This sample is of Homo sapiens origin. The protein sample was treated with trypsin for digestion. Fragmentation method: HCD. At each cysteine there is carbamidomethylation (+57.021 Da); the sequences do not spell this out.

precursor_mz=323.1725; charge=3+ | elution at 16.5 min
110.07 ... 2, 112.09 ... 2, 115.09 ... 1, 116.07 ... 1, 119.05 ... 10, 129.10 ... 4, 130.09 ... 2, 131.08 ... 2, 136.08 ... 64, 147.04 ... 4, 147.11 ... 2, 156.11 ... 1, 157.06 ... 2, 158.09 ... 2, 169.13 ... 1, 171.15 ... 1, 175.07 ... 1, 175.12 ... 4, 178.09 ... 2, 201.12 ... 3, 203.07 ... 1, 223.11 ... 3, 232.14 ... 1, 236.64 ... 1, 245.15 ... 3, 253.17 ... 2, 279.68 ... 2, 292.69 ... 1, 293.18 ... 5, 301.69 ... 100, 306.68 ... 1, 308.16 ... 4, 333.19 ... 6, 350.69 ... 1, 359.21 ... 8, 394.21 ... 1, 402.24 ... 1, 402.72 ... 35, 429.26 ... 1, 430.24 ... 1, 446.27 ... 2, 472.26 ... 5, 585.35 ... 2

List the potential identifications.
1. YSDIRTGR | 0.99

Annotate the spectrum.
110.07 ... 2 [unassigned], 112.09 ... 2 [immonium R-NH3], 115.09 ... 1 [unassigned], 116.07 ... 1 [unassigned], 119.05 ... 10 [unassigned], 129.10 ... 4 [unassigned], 130.09 ... 2 [unassigned], 131.08 ... 2 [unassigned], 136.08 ... 64 [immonium Y], 147.04 ... 4 [unassigned], 147.11 ... 2 [unassigned], 156.11 ... 1 [unassigned], 157.06 ... 2 [unassigned], 158.09 ... 2 [y1-NH3], 169.13 ... 1 [unassigned], 171.15 ... 1 [unassigned], 175.07 ... 1 [int(SD-CO)], 175.12 ... 4 [y1], 178.09 ... 2 [unassigned], 201.12 ... 3 [unassigned], 203.07 ... 1 [int(SD)], 223.11 ... 3 [a2], 232.14 ... 1 [y2], 236.64 ... 1 [y4-NH3++], 245.15 ... 3 [y4++], 253.17 ... 2 [unassigned], 279.68 ... 2 [unassigned], 292.69 ... 1 [y5-H2O++], 293.18 ... 5 [y5-NH3++], 301.69 ... 100 [y5++], 306.68 ... 1 [unassigned], 308.16 ... 4 [unassigned], 333.19 ... 6 [y3], 350.69 ... 1 [y6-NH3++], 359.21 ... 8 [y6++], 394.21 ... 1 [y7-NH3++], 402.24 ... 1 [unassigned], 402.72 ... 35 [y7++], 429.26 ... 1 [unassigned], 430.24 ... 1 [unassigned], 446.27 ... 2 [unassigned], 472.26 ... 5 [y4-NH3], 585.35 ... 2 [y5-NH3]